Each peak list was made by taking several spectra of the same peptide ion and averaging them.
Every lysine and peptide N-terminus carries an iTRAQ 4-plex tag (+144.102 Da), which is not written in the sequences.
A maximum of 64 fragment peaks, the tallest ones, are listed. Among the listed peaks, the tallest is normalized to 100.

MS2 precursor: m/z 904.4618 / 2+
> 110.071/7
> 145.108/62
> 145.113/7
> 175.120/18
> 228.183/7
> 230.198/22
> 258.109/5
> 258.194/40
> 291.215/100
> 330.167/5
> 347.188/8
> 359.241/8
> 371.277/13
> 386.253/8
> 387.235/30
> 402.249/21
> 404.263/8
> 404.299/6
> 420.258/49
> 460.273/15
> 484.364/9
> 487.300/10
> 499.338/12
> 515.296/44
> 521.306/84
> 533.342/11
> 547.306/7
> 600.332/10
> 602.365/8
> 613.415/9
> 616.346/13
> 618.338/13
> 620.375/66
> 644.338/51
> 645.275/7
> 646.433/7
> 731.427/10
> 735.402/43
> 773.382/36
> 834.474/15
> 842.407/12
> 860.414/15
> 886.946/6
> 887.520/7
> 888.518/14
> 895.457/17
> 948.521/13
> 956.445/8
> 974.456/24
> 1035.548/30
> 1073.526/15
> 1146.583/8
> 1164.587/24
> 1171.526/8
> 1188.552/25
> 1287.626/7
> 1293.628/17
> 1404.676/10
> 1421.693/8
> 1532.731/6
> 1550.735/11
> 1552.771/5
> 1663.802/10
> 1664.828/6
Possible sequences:
1) IEQEESNVDVTEK, probability 0.99
Intensity explained: 80%; Backbone bonds with an ion: 12 of 12; Stretches of unproven order: none
Identified fragments: 145.108 (tag ion) | 230.198 (a1) | 258.109 (int(EQ)) | 258.194 (b1) | 291.215 (y1) | 330.167 (int(VTE)) | 359.241 (a2) | 387.235 (b2) | 402.249 (y2-H2O) | 420.258 (y2) | 487.300 (a3) | 515.296 (b3) | 521.306 (y3) | 602.365 (y4-H2O) | 616.346 (a4) | 620.375 (y4) | 644.338 (b4) | 735.402 (y5) | 773.382 (b5) | 834.474 (y6) | 842.407 (b6-H2O) | 860.414 (b6) | 895.457 (parent-H2O 2+) | 948.521 (y7) | 956.445 (b7-H2O) | 974.456 (b7) | 1035.548 (y8) | 1073.526 (b8) | 1146.583 (y9-H2O) | 1164.587 (y9) | 1171.526 (b9-NH3) | 1188.552 (b9) | 1287.626 (b10) | 1293.628 (y10) | 1404.676 (y11-NH3) | 1421.693 (y11) | 1532.731 (y12-H2O) | 1550.735 (y12)

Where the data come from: Species sampled: Plasmodium falciparum. Fragmentation used: HCD.